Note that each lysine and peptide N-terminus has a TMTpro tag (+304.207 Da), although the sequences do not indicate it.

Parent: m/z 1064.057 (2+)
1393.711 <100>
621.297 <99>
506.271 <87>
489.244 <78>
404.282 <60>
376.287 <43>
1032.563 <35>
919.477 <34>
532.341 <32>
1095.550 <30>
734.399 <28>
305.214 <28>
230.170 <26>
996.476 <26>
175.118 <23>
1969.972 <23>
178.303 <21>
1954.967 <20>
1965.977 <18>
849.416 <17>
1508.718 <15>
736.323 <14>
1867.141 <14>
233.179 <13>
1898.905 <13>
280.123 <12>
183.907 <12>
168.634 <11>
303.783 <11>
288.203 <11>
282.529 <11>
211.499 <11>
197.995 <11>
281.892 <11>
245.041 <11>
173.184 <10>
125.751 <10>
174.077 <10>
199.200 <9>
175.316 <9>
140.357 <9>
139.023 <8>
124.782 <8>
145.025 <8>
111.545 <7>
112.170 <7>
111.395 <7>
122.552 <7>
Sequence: VQSDGQIVFIDDW[+31.9898]IR
Assignment confidence: 90%
Calculated monoisotopic mass: 2126.0969 Da
Protein: ATP-dependent RNA helicase A (Dhx9, O70133)
Location: 1077-1091
Stretches of unproven order: S3-D4, G5-Q6
Identified fragments: 1393.711 y11; 621.297 y4; 506.271 y3; 489.244 y3-NH3; 404.282 b1; 376.287 a1; 1032.563 b7; 919.477 b6; 532.341 b2; 1095.550 y8; 734.399 b4; 305.214 tag ion; 996.476 y7; 175.118 y1; 849.416 y6; 736.323 y5; 288.203 y2

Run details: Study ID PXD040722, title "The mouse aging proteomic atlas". Sample from Mus musculus. Conditions of this sample: strain: C57BL/6J; genotype: wild type; mixed in run: ages 6, 15, 24 and 30 months. Enzyme: trypsin. The instrument in this experiment was Orbitrap Fusion Lumos.